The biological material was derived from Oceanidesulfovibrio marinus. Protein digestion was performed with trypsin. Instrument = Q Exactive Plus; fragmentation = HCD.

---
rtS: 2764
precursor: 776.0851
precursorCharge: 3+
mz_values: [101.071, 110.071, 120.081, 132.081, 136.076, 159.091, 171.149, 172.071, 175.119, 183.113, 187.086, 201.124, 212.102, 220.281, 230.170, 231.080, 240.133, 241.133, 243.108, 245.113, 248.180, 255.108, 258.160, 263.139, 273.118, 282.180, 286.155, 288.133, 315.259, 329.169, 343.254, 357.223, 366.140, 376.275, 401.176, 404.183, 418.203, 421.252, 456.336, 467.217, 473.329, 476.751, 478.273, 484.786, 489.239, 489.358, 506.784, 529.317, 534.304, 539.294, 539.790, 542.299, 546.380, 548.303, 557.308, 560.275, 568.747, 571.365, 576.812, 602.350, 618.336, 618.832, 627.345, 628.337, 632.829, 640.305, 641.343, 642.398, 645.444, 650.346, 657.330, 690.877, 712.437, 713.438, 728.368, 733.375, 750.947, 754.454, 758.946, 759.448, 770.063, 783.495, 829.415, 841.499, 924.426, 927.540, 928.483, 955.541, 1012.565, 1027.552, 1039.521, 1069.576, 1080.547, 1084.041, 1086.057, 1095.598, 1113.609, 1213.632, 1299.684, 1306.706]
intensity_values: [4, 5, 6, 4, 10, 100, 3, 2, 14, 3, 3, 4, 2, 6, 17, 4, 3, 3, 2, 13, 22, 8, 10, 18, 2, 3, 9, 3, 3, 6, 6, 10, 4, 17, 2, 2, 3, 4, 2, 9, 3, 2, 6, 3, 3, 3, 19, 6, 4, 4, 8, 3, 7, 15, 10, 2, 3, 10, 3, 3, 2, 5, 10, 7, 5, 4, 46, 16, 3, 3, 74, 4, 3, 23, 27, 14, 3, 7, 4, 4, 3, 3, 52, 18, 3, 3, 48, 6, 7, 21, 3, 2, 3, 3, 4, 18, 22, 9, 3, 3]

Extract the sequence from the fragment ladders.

The 3+ precursor ion, m/z 776.0851, has neutral mass 2325.233 Da.

y ladder, read from the C-terminal end, beginning with water plus a proton (19.018):
y1 175.119: +156.101 = R
y ion 418.203: +243.084 = a gap (could be D + Q, or E + N, or G + W, in either order)
y ion 489.239: +71.036 = A
y ion 560.275: +71.036 = A
y ion 657.330: +97.055 = P
y ion 728.368: +71.038 = A
y ion 829.415: +101.047 = T
y ion 928.483: +99.068 = V
y ion 1027.552: +99.069 = V
y ion 1213.632: +186.080 = W
Going from the last y ion to the whole peptide (MH+): 1112.61 = a gap, left open

Starting from a proton (1.007), the b series reads from the N-terminus:
b1 343.254: +342.247 = L/I with the terminal +229.16
b2 456.336: +113.082 = L/I
b3 571.365: +115.029 = D
b4 642.398: +71.033 = A
b5 713.438: +71.040 = A
b6 841.499: +128.061 = Q
b7 955.541: +114.042 = N
b8 1012.565: +57.024 = G
b9 1113.609: +101.044 = T
b10 1299.684: +186.075 = W

Together the steps give [TMT6plex]-LLDAAQNGTWVVTAPAA<gap 243.084>R, with each open stretch written as its mass. Any L could be I.

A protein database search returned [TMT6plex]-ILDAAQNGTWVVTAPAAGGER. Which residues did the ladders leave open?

Gap 243.084 -> GGE (243.086)
The whole peptide comes to 2325.228 Da, against 2325.233 measured.

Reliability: 99%
Peak labels: y1 at 175.119, y4 at 418.203, y5 at 489.239, y6 at 560.275, y7 at 657.330, y7++ at 329.169, y8 at 728.368, y9 at 829.415, y10 at 928.483, y11 at 1027.552, y12 at 1213.632, b1 at 343.254, b2 at 456.336, b3 at 571.365, b4 at 642.398, b5 at 713.438, b6 at 841.499, b7 at 955.541, b8 at 1012.565, b9 at 1113.609, b10 at 1299.684, y4-NH3 at 401.176, y7-NH3 at 640.305, b9-H2O at 1095.598, a1 at 315.259, a7 at 927.540, internal-NG at 172.071, internal-VT-H2O at 183.113, internal-VT at 201.124, internal-APA at 240.133, internal-QN at 243.108, internal-NGT-H2O at 255.108, internal-WV-CO at 258.160, internal-NGT at 273.118, internal-WV at 286.155, internal-TW at 288.133, imm(Q) at 101.071, imm(W) at 159.091, tag ion at 230.170